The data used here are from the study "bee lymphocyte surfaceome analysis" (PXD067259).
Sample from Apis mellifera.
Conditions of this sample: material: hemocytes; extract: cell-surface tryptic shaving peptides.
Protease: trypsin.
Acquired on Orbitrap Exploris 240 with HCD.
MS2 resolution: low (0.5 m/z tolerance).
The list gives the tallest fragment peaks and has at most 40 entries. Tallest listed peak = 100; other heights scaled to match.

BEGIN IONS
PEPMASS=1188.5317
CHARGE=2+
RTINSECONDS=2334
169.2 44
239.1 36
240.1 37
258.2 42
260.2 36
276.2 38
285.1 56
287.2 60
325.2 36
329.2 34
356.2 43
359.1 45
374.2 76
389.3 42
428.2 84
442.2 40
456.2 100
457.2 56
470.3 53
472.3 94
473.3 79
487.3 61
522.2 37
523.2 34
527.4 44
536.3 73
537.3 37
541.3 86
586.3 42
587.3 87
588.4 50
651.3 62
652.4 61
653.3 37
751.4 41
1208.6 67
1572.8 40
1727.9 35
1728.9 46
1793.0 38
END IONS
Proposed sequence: VSDGNLGYDALNDEYVDM[+15.9949]IEK
Confidence in the match: 90%
Elemental formula: C101H154N24O40S
Mass error: +0.6 ppm
Intensity explained: 21%
Organism: Apis mellifera
Peak identities: 169.2 is b2-H2O; 276.2 is y2; 359.1 is b4; 389.3 is y3; 456.2 is b5-NH3; 536.3 is y4; 586.3 is b6; 651.3 is y5